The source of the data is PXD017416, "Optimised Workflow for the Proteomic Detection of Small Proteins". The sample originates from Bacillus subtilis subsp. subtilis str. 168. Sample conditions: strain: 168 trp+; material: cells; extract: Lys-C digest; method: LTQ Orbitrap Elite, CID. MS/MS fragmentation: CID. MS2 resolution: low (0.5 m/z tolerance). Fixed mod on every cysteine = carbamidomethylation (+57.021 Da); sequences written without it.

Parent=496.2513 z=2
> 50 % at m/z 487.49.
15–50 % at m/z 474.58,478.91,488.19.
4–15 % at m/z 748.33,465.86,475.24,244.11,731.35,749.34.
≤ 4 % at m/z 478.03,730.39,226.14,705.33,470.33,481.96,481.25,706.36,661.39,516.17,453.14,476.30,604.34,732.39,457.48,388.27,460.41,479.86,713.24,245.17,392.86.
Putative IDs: {"[Carbamyl]-FREQGSPK": "high"}
PTMs: carbamylation on the N-terminus
Formula: C42H66N14O14
Calculated mass: 990.4883 Da
Precursor error: -0.2 ppm
Explained intensity: 57%
Cleavages seen: 1 of 7
Species: Bacillus subtilis
Neutral mass: 990.488 Da
Marked peaks: {"y2-H2O": 226.14, "y2": 244.11, "prec-H2O²⁺": 487.49, "prec-NH3²⁺": 488.19, "b6-H2O": 730.39, "b6-NH3": 731.35, "b6-NH3 iso1": 732.39, "b6": 748.33, "b6 iso1": 749.34}